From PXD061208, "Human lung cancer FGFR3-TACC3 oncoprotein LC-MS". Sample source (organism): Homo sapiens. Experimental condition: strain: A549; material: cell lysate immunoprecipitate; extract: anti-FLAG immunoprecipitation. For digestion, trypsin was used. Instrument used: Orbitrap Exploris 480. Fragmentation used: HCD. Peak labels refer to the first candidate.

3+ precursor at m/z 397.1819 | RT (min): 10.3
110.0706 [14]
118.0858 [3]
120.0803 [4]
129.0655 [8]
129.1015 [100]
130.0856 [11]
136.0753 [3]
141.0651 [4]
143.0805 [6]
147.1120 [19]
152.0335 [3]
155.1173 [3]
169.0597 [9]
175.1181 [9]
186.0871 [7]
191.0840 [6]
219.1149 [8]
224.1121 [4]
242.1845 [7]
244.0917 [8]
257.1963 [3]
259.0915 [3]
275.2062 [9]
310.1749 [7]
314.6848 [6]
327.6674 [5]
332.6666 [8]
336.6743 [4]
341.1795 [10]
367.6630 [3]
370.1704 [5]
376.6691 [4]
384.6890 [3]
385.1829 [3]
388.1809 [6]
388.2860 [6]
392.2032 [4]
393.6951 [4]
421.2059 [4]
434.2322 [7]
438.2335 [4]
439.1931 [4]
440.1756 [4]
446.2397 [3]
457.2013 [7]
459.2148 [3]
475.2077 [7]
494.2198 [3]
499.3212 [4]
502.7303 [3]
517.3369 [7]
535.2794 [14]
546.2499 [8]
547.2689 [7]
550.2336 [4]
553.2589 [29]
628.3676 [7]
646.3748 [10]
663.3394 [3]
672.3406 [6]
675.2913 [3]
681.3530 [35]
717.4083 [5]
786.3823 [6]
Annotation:
175.1181	y1+
434.2322	y4+
535.2794	y5+
672.3406	y6+
336.6743	y6++
786.3823	y7+
393.6951	y7++
459.2148	y8++
502.7303	y9++
186.0871	b2+
327.6674	y6-H2O++
384.6890	y7-H2O++
385.1829	y7-NH3++
494.2198	y9-NH3++
169.0597	b2-NH3+
110.0706	H immonium
Putative IDs:
1. GQSMNHTSATR [almost certain]
Modifications: none; Molecular formula: C45H76N18O18S; Error: -5.6 ppm; Intensity explained: 19%; Bond coverage: 7 of 10; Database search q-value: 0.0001; From protein: rRNA N(6)-adenosine-methyltransferase ZCCHC4 (ZCCHC4, Q9H5U6); Taxon: Homo sapiens; Precursor neutral mass: 1188.524 Da; Order not shown by the fragments: G1-Q2, S8-T10